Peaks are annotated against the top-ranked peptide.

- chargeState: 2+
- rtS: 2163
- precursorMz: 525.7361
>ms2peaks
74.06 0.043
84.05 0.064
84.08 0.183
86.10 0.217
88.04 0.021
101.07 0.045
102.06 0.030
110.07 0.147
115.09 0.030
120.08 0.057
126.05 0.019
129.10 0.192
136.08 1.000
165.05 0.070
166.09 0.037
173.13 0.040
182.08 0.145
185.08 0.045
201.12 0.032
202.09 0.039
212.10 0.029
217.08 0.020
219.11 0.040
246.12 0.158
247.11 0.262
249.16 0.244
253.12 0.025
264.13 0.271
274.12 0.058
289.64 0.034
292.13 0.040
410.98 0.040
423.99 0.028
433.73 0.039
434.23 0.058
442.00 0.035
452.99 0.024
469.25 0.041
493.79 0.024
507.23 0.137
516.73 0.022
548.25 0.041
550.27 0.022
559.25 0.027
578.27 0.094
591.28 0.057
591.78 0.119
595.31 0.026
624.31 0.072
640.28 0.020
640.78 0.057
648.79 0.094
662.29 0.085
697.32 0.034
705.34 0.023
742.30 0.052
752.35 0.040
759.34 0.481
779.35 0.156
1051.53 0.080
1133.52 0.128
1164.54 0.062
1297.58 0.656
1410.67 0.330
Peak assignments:
182.08,y1
253.12,y2
548.25,y5
662.29,y6
759.34,y7
292.13,b2
742.30,y7-NH3
274.12,b2-H2O
101.07,a1
264.13,a2
516.73,prec-H2O(2+)
507.23,internal PNGTH
578.27,internal PNGTHA
74.06,imm(T)
84.05,imm(Q-NH3)
110.07,imm(H)
136.08,imm(Y)
Best match: QYPNGTHAY, 0.99
Molecular formula: C47H63N13O15; Calculated monoisotopic mass: 1049.4567 Da; Error: +0.9 ppm; Share of listed intensity explained: 40%; Backbone bonds with an ion: 5 of 8; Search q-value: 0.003; Protein's organism: Homo sapiens; Order taken from the database: Q1-Y2, G5-H7

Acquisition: The sample comes from Homo sapiens. Recorded for this sample: extract: MHC class I immunoprecipitated peptides. Enzyme: none (no digestion step). Analysis was carried out on orbitrap.